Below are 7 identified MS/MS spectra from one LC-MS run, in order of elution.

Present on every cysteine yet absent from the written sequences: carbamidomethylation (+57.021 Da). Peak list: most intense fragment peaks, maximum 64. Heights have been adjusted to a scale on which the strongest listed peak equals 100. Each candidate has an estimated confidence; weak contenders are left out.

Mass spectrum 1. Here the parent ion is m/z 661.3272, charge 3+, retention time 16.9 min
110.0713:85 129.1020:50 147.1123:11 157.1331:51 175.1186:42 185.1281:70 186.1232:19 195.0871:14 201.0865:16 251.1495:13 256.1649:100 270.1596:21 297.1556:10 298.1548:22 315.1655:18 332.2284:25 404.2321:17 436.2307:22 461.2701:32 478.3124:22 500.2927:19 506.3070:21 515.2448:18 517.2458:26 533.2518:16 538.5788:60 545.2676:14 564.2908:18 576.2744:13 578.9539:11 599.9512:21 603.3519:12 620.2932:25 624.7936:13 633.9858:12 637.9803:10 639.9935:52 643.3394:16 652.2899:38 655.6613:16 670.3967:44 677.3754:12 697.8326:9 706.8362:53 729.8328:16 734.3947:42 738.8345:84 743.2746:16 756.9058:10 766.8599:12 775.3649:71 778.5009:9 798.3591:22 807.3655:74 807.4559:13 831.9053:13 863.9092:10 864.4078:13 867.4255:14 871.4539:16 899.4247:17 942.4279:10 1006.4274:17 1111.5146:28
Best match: ALALHGTCTGEHGIGM[+15.9949]GKR (prob. 99%)
Formula: C81H136N28O26S2
Precursor mass error: -1.2 ppm
Protein match: Probable D-lactate dehydrogenase, mitochondrial (LDHD, Q86WU2)
Protein's organism: Homo sapiens
Neutral mass: 1980.960 Da
Residues the ladder does not order: A1-L2, G6-E11, G15-K18
Peak labels: 175.1186 [y1] | 564.2908 [y5] | 677.3754 [y6] | 734.3947 [y7] | 871.4539 [y8] | 436.2307 [y8(2+)] | 738.8345 [y14(2+)] | 807.3655 [y15(2+)] | 863.9092 [y16(2+)] | 576.2744 [y16(3+)] | 899.4247 [y17(2+)] | 599.9512 [y17(3+)] | 185.1281 [b2] | 256.1649 [b3] | 506.3070 [b5] | 1111.5146 [b11] | 624.7936 [b12(2+)] | 500.2927 [y5-64] | 670.3967 [y7-64] | 807.4559 [y8-64] | 404.2321 [y8-64(2+)] | 706.8362 [y14-64(2+)] | 729.8328 [y14-18(2+)] | 775.3649 [y15-64(2+)] | 798.3591 [y15-18(2+)] | 831.9053 [y16-64(2+)] | 867.4255 [y17-64(2+)] | 157.1331 [a2] | 478.3124 [a5] | 639.9935 [prec-64(3+)] | 186.1232 [int GK] | 195.0871 [int HG] | 251.1495 [int LH] | 110.0713 [imm H] | 864.4078 [y16(2+) iso1]

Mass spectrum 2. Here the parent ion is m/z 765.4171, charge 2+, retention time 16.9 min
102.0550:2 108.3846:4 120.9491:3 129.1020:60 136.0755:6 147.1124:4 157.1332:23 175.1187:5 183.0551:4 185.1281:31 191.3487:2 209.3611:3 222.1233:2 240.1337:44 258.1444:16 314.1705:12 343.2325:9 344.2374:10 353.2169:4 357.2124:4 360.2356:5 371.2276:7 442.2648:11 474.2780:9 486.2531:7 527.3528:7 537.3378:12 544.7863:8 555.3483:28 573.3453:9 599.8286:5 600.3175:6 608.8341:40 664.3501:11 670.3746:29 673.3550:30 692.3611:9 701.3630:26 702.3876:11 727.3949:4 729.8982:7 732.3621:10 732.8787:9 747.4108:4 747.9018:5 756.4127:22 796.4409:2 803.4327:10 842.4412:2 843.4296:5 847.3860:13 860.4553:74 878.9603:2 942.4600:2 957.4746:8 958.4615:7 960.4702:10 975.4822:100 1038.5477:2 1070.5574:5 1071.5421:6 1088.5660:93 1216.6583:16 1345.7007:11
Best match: ALEKLDGTEVNGRK (prob. 99%)
Formula: C64H112N20O23
Precursor mass error: -0.8 ppm
Protein match: Serine/arginine-rich splicing factor 4 (SRSF4, Q08170)
Protein's organism: Homo sapiens
Neutral mass: 1528.820 Da
Residues the ladder does not order: G12-R13
Peak labels: 147.1124 [y1] | 360.2356 [y3] | 474.2780 [y4] | 573.3453 [y5] | 702.3876 [y6] | 803.4327 [y7] | 860.4553 [y8] | 975.4822 [y9] | 1088.5660 [y10] | 544.7863 [y10(2+)] | 1216.6583 [y11] | 608.8341 [y11(2+)] | 1345.7007 [y12] | 673.3550 [y12(2+)] | 729.8982 [y13(2+)] | 185.1281 [b2] | 314.1705 [b3] | 442.2648 [b4] | 555.3483 [b5] | 670.3746 [b6] | 727.3949 [b7] | 692.3611 [b13(2+)] | 129.1020 [y1-18] | 842.4412 [y8-18] | 843.4296 [y8-17] | 958.4615 [y9-17] | 1070.5574 [y10-18] | 1071.5421 [y10-17] | 599.8286 [y11-18(2+)] | 600.3175 [y11-17(2+)] | 664.3501 [y12-18(2+)] | 537.3378 [b5-18] | 1038.5477 [b10-18] | 157.1332 [a2] | 527.3528 [a5] | 756.4127 [prec-18(2+)] | 240.1337 [int EK-18] | 258.1444 [int EK] | 353.2169 [int LEK-18] | 357.2124 [int KLD] | 371.2276 [int LEK] | 486.2531 [int EKLD] | 102.0550 [imm E]

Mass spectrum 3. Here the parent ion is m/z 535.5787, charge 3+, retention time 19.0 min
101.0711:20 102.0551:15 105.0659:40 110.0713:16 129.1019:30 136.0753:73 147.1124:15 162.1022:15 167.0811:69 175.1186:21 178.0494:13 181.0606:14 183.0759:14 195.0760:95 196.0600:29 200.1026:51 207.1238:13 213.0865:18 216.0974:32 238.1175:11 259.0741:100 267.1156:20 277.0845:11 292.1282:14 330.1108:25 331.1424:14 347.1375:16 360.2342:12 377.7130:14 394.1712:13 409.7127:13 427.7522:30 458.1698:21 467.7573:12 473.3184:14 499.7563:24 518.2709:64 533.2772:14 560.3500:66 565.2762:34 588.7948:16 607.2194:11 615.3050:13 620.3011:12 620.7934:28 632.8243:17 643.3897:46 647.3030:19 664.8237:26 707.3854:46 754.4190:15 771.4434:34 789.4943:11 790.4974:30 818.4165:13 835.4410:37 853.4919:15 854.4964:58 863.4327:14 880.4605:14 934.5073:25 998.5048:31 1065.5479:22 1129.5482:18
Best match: EM[+15.9949]AQMYQM[+15.9949]SLRGK (prob. 99%)
Formula: C65H109N19O22S3
Precursor mass error: -0.9 ppm
Protein match: LIM domain-binding protein 3 (LDB3, O75112)
Protein's organism: Homo sapiens
Neutral mass: 1603.714 Da
Residues the ladder does not order: E1-M2, A3-Q4, R11-G12
Peak labels: 147.1124 [y1] | 360.2342 [y3] | 473.3184 [y4] | 560.3500 [y5] | 707.3854 [y6] | 835.4410 [y7] | 998.5048 [y8] | 499.7563 [y8(2+)] | 1129.5482 [y9] | 565.2762 [y9(2+)] | 664.8237 [y11(2+)] | 277.0845 [b2] | 607.2194 [b5] | 129.1019 [y1-18] | 643.3897 [y6-64] | 771.4434 [y7-64] | 818.4165 [y7-17] | 409.7127 [y7-17(2+)] | 934.5073 [y8-64] | 467.7573 [y8-64(2+)] | 1065.5479 [y9-64] | 533.2772 [y9-64(2+)] | 620.3011 [y10-18(2+)] | 620.7934 [y10-17(2+)] | 632.8243 [y11-64(2+)] | 213.0865 [b2-64] | 259.0741 [b2-18] | 330.1108 [b3-18] | 458.1698 [b4-18] | 102.0551 [a1] | 331.1424 [int AQM] | 347.1375 [int M[+15.9949]AQ] | 101.0711 [imm Q] | 136.0753 [imm Y]

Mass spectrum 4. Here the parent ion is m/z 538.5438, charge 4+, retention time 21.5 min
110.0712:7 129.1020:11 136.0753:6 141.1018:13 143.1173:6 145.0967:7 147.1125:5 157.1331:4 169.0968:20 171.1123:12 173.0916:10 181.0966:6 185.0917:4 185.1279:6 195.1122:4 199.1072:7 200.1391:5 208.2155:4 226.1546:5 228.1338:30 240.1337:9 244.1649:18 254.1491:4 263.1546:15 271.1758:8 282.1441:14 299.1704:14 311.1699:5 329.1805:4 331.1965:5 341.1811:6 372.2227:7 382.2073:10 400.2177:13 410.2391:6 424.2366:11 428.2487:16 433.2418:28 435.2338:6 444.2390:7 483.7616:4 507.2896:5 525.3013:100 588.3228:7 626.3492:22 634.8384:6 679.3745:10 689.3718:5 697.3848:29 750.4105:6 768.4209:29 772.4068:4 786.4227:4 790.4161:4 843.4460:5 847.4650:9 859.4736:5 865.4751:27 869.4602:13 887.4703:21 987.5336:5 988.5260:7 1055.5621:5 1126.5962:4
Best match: GGLATPPHKGAPTTPAATPPSPK (prob. 99%)
Formula: C96H155N27O29
Precursor mass error: -1.1 ppm
Protein match: Nascent polypeptide-associated complex subunit alpha, muscle-specific form (NACA, E9PAV3)
Protein's organism: Homo sapiens
Neutral mass: 2150.146 Da
Residues the ladder does not order: G1-L3, P6-K9, G10-A11, P12-T13
Peak labels: 147.1125 [y1] | 244.1649 [y2] | 331.1965 [y3] | 428.2487 [y4] | 525.3013 [y5] | 263.1546 [y5(2+)] | 626.3492 [y6] | 697.3848 [y7] | 768.4209 [y8] | 865.4751 [y9] | 433.2418 [y9(2+)] | 483.7616 [y10(2+)] | 228.1338 [b3] | 299.1704 [b4] | 400.2177 [b5] | 859.4736 [b9] | 987.5336 [b11] | 129.1020 [y1-18] | 226.1546 [y2-18] | 410.2391 [y4-18] | 507.2896 [y5-18] | 254.1491 [y5-18(2+)] | 679.3745 [y7-18] | 750.4105 [y8-18] | 847.4650 [y9-18] | 424.2366 [y9-18(2+)] | 382.2073 [b5-18] | 634.8384 [b14-18(2+)] | 200.1391 [a3] | 271.1758 [a4] | 372.2227 [a5] | 141.1018 [int AP-28] | 143.1173 [int GL-28] | 145.0967 [int AT-28] | 157.1331 [int LA-28] | 169.0968 [int AP] | 171.1123 [int GL] | 173.0916 [int AT] | 181.0966 [int TP-18] | 185.0917 [int PS] | 185.1279 [int LA] | 195.1122 [int PP] | 199.1072 [int TP] | 240.1337 [int PAA] | 282.1441 [int PPS] | 341.1811 [int TPAA] | 588.3228 [int PPHKGA] | 110.0712 [imm H]

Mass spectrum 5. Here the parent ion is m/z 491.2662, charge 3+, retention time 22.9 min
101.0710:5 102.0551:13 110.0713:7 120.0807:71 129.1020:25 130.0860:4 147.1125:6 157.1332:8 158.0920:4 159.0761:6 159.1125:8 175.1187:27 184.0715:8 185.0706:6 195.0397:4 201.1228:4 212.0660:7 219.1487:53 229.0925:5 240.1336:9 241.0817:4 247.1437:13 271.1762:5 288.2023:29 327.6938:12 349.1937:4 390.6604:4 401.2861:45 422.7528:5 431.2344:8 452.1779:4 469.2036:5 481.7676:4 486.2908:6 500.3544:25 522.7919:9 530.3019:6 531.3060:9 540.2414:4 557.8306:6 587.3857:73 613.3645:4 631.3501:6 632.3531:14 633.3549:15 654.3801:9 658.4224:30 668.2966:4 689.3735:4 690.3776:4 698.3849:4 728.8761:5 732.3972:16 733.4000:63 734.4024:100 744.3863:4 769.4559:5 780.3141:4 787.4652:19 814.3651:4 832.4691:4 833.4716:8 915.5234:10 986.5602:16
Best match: NNEKAQEASVLLR (prob. 99%)
Formula: C61H106N20O22
Precursor mass error: -1.6 ppm
Protein match: Spectrin beta chain, erythrocytic (SPTB, P11277)
Protein's organism: Homo sapiens
Neutral mass: 1470.777 Da
Residues the ladder does not order: none
Peak labels: 175.1187 [y1] | 288.2023 [y2] | 401.2861 [y3] | 500.3544 [y4] | 587.3857 [y5] | 658.4224 [y6] | 787.4652 [y7] | 915.5234 [y8] | 986.5602 [y9] | 557.8306 [y10(2+)] | 229.0925 [b2] | 814.3651 [b7] | 158.0920 [y1-17] | 271.1762 [y2-17] | 769.4559 [y7-18] | 212.0660 [b2-17] | 469.2036 [b4-17] | 540.2414 [b5-17] | 668.2966 [b6-17] | 101.0710 [imm Q] | 102.0551 [imm E]

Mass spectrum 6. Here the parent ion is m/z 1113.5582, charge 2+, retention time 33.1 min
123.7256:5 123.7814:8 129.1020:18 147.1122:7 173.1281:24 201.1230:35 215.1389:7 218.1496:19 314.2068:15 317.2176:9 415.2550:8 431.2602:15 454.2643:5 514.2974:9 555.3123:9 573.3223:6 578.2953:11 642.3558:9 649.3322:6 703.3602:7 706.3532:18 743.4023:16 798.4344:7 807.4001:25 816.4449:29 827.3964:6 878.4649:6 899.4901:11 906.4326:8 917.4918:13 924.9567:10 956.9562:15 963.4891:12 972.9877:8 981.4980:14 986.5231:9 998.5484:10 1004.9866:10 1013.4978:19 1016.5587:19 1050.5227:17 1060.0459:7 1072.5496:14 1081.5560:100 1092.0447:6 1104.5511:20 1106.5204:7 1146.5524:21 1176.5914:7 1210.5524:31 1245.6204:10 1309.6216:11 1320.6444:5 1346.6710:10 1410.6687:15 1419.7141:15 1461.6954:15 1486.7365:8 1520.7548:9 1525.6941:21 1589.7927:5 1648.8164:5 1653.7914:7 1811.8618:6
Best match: TVLTGTKDTVCSGVTGAM[+15.9949]NVAK (prob. 99%)
Formula: C91H160N26O34S2
Precursor mass error: -0.6 ppm
Protein match: Perilipin-4 (PLIN4, Q96Q06)
Protein's organism: Homo sapiens
Neutral mass: 2225.102 Da
Residues the ladder does not order: T1-V2, G5-T6
Peak labels: 147.1122 [y1] | 218.1496 [y2] | 317.2176 [y3] | 431.2602 [y4] | 578.2953 [y5] | 649.3322 [y6] | 706.3532 [y7] | 807.4001 [y8] | 963.4891 [y10] | 1050.5227 [y11] | 1210.5524 [y12] | 1309.6216 [y13] | 1410.6687 [y14] | 1525.6941 [y15] | 1653.7914 [y16] | 827.3964 [y16(2+)] | 1811.8618 [y18] | 906.4326 [y18(2+)] | 956.9562 [y19(2+)] | 1013.4978 [y20(2+)] | 201.1230 [b2] | 314.2068 [b3] | 415.2550 [b4] | 573.3223 [b6] | 816.4449 [b8] | 917.4918 [b9] | 1016.5587 [b10] | 1176.5914 [b11] | 1320.6444 [b13] | 1419.7141 [b14] | 1520.7548 [b15] | 1648.8164 [b17] | 1004.9866 [b20(2+)] | 129.1020 [y1-18] | 514.2974 [y5-64] | 642.3558 [y7-64] | 743.4023 [y8-64] | 899.4901 [y10-64] | 986.5231 [y11-64] | 1146.5524 [y12-64] | 1346.6710 [y14-64] | 1461.6954 [y15-64] | 1589.7927 [y16-64] | 924.9567 [y19-64(2+)] | 981.4980 [y20-64(2+)] | 454.2643 [b5-18] | 555.3123 [b6-18] | 798.4344 [b8-18] | 998.5484 [b10-18] | 1245.6204 [b12-18] | 173.1281 [a2] | 1081.5560 [prec-64(2+)] | 1104.5511 [prec-18(2+)] | 215.1389 [int LT]

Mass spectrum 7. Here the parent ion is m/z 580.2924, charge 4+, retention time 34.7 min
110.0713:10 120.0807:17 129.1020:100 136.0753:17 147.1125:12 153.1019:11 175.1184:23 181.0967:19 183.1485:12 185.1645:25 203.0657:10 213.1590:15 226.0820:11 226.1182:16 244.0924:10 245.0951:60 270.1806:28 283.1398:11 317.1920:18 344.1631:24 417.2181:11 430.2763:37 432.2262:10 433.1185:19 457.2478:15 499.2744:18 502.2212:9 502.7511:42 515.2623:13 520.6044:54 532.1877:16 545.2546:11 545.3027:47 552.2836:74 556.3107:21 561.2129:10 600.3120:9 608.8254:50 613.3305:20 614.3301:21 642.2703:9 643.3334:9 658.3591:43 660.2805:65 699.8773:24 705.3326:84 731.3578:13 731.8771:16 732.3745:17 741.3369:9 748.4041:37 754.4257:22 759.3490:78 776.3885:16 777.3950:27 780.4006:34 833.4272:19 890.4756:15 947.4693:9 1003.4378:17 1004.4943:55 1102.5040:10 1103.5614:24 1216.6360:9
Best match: VKDSDDVPM[+15.9949]VLVGNKCDLAAR (prob. 98%)
Formula: C96H164N28O34S2
Precursor mass error: -0.1 ppm
Protein match: GTPase HRas (HRAS, P01112)
Protein's organism: Homo sapiens
Neutral mass: 2317.140 Da
Residues the ladder does not order: V1-D5
Peak labels: 175.1184 [y1] | 317.1920 [y3] | 430.2763 [y4] | 545.3027 [y5] | 705.3326 [y6] | 833.4272 [y7] | 417.2181 [y7(2+)] | 947.4693 [y8] | 1004.4943 [y9] | 502.7511 [y9(2+)] | 1103.5614 [y10] | 552.2836 [y10(2+)] | 1216.6360 [y11] | 608.8254 [y11(2+)] | 658.3591 [y12(2+)] | 731.8771 [y13(2+)] | 780.4006 [y14(2+)] | 520.6044 [y14(3+)] | 545.2546 [b5] | 660.2805 [b6] | 759.3490 [b7] | 1003.4378 [b9] | 502.2212 [b9(2+)] | 1102.5040 [b10] | 344.1631 [y6-18(2+)] | 600.3120 [y11-17(2+)] | 699.8773 [y13-64(2+)] | 748.4041 [y14-64(2+)] | 642.2703 [b6-18] | 741.3369 [b7-18] | 731.3578 [a7] | 185.1645 [int VL-28] | 203.0657 [int DS] | 213.1590 [int VL] | 245.0951 [int PM[+15.9949]] | 270.1806 [int LVG] | 433.1185 [int DSDD] | 457.2478 [int PM[+15.9949]VL] | 556.3107 [int PM[+15.9949]VLV] | 732.3745 [y13(2+) iso1]

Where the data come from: The biological material was derived from Homo sapiens. Experimental condition: material: right atrium biopsy; clinical group: mitral valve regurgitation; fraction: 12. Protein digestion was performed with trypsin. Spectra were acquired by HCD fragmentation; the instrument was Q Exactive.